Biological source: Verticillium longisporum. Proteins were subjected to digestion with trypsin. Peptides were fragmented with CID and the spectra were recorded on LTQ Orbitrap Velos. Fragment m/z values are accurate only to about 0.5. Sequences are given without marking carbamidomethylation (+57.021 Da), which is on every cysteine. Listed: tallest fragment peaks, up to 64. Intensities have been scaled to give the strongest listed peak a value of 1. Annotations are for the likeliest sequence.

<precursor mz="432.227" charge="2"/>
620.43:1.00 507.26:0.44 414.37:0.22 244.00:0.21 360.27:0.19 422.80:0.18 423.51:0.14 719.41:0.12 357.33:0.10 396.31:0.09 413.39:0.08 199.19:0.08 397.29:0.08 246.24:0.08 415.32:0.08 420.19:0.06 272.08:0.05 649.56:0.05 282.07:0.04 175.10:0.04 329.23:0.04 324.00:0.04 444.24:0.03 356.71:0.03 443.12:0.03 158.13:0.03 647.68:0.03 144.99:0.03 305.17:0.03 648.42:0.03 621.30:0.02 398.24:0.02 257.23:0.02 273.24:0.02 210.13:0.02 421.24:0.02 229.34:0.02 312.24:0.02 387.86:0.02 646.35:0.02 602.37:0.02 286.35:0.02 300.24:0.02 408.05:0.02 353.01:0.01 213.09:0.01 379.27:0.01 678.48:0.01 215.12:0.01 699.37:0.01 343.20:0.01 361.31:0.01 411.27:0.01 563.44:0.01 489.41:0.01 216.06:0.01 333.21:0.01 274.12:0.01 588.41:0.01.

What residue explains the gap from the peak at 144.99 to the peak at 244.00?
For a gap of 99.01, the match is valine (V), with residue mass 99.07.

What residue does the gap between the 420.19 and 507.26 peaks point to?
With a residue mass of 87.03, serine (S) matches the gap of 87.07.

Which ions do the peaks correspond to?
305.17 is y3 +GTK | 420.19 is y4 +D | 507.26 is y5 +S | 620.43 is y6 +L | 719.41 is y7 +V | 360.27 is y7^2 | 144.99 is b2 +SG | 244.00 is b3 +V | 357.33 is b4 +L | 444.24 is b5 +S | 329.23 is a4 | 423.51 is precursor-18^2 | 421.24 is y4 iso1 | 621.30 is y6 iso1

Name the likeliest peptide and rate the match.
SGVLSDGTK
Probability correct: 0.99

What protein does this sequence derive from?
glycerophosphodiester phosphodiesterase (BN1723_001345, A0A0G4NNN9), residues 761 to 769 (not unique: other genes encoding it, 5).

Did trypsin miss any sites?
No site was missed.